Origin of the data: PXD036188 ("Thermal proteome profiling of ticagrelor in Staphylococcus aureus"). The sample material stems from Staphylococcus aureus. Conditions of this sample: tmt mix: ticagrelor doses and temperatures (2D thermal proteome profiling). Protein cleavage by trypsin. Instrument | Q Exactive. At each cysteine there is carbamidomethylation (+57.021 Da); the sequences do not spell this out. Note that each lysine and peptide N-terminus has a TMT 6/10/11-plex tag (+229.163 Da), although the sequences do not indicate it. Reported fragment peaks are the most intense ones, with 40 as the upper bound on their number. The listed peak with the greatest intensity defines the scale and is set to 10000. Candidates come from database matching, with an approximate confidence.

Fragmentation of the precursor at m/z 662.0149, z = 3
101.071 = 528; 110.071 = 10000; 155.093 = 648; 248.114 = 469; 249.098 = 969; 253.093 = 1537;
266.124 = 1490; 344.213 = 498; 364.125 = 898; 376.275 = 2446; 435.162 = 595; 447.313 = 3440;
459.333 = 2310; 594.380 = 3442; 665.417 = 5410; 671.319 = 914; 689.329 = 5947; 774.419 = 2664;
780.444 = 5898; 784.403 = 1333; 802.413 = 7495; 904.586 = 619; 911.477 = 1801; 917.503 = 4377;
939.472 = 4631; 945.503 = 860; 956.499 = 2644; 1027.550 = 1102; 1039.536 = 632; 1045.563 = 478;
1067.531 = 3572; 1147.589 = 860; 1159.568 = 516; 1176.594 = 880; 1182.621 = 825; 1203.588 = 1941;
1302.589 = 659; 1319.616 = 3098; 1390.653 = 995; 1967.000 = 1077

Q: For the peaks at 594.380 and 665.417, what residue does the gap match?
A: Measured gap 71.037 versus residue mass 71.037: a match to alanine (A).

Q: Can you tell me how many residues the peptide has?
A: The peptide is 13 residues long.

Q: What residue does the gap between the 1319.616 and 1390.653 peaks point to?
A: The difference is 71.037, which corresponds to alanine (A), residue mass 71.037.

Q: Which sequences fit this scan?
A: NEESIHQHDAFAK, very strong, 99%

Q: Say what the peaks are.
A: imm. Q at 101.071 | imm. H at 110.071 | internal HD at 253.093 | internal HQ at 266.124 | b(1) at 344.213 | y(1) at 376.275 | y(2) at 447.313 | y(3) at 594.380 | y(4) at 665.417 | b(4)-H2O at 671.319 | b(4) at 689.329 | a(5) at 774.419 | y(5) at 780.444 | b(5)-H2O at 784.403 | b(5) at 802.413 | a(6) at 911.477 | y(6) at 917.503 | b(6) at 939.472 | y(7)-H2O at 1027.550 | a(7) at 1039.536 | y(7) at 1045.563 | b(7) at 1067.531 | y(8) at 1182.621 | b(9)-NH3 at 1302.589 | b(9) at 1319.616 | b(10) at 1390.653